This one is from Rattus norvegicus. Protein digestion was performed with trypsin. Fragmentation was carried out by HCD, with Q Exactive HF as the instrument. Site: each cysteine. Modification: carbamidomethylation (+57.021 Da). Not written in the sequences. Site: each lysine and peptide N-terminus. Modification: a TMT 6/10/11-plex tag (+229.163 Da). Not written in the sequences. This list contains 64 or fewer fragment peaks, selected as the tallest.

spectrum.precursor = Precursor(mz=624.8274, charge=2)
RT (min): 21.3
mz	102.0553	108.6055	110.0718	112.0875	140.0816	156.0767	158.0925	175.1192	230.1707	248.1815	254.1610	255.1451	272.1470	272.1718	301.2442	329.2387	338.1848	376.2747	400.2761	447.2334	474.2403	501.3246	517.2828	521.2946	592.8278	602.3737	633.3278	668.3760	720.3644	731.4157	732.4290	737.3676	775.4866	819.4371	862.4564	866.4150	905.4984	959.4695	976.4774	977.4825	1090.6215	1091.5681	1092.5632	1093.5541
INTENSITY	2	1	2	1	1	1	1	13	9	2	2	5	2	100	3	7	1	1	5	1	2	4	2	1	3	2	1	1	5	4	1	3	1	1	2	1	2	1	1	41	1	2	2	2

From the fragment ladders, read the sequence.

The precursor sits at m/z 624.8274 with charge 2+, so the neutral mass is 1247.640 Da.

Start at 1.007 (a proton) and follow the b series from the N-terminus:
b1 329.2387: +328.2314 = V with the terminal +229.16
b2 400.2761: +71.0374 = A
b3 501.3246: +101.0485 = T
b4 602.3737: +101.0491 = T
b5 731.4157: +129.0420 = E
b6 862.4564: +131.0407 = M
b7 977.4825: +115.0261 = D
From the last b ion to the whole peptide (MH+, less water): 253.15 = a gap that may be P + R (this step gives no order)

Partial sequence: VATTEMD{253.15}.

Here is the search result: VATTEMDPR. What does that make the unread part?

The gap of 253.15 is PR, calculated 253.154.
The peptide's calculated mass is 1247.638 Da.

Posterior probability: 99%
Peaks accounted for: y1 (175.12), y2 (272.17), b1 (329.24), b2 (400.28), b3 (501.32), b4 (602.37), b5 (731.42), b6 (862.46), b7 (977.48), y1-NH3 (158.09), y2-H2O (254.16), y2-NH3 (255.15), b7-H2O (959.47), a1 (301.24), E immonium (102.06), R-NH3 immonium (112.09), whole tag (230.17)
Probable second peptide in the scan: GYATDESTVSSVQGSR (3+, m/z 624.98): y4 (447.23), b3 (521.29), y6 (633.33), y7 (720.36), b5 (737.37), y8 (819.44), b6 (866.42)